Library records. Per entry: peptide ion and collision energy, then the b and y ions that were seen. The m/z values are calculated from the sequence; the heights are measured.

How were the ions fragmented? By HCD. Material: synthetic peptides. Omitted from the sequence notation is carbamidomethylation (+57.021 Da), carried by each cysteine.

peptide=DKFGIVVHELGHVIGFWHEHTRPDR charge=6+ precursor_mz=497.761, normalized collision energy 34
719.342: 9999 [y11++]
775.884: 6674 [y12++]
175.119: 6035 [y1]
524.258: 6035 [y8++]
455.728: 4038 [y7++]
617.297: 4028 [y9++]
479.897: 3571 [y11+++]
391.198: 3188 [b3]
391.207: 3188 [y6++]
517.592: 2331 [y12+++]
561.303: 1990 [b5]
349.841: 1975 [y8+++]
244.129: 1874 [b2]
690.831: 1793 [y10++]
741.703: 1705 [y18+++]
825.418: 1559 [y13++]
387.199: 1308 [y3]
411.867: 1258 [y9+++]
666.857: 1164 [b12++]
660.372: 885 [b6]
774.726: 867 [y19+++]
922.459: 825 [y15++]
615.308: 798 [y15+++]
653.003: 784 [y16+++]
322.677: 750 [y5++]
444.907: 666 [b12+++]
696.017: 665 [y17+++]
460.890: 613 [y10+++]
448.219: 576 [b4]
598.327: 559 [b11++]
596.301: 537 [y14+++]
513.274: 506 [b9++]
1195.647: 478 [b11]

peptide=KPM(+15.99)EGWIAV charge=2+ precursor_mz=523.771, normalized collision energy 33
745.334: 9999 [b6]
858.418: 7485 [b7]
189.123: 6625 [y2]
118.086: 4560 [y1]
929.455: 1904 [b8]
373.171: 1351 [b6++]
559.254: 790 [b5]
226.155: 301 [b2]
502.233: 288 [b4]
302.207: 155 [y3]
429.713: 80 [b7++]
465.231: 71 [b8++]

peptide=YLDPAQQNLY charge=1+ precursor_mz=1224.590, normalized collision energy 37
392.182: 9999 [b3]
277.155: 4209 [b2]
560.271: 2512 [b5]
688.330: 1586 [b6]
489.234: 1312 [b4]
295.165: 1299 [y2]
816.389: 1097 [b7]
182.081: 767 [y1]
537.267: 367 [y4]
833.415: 189 [y7]
930.432: 148 [b8]
409.208: 143 [y3]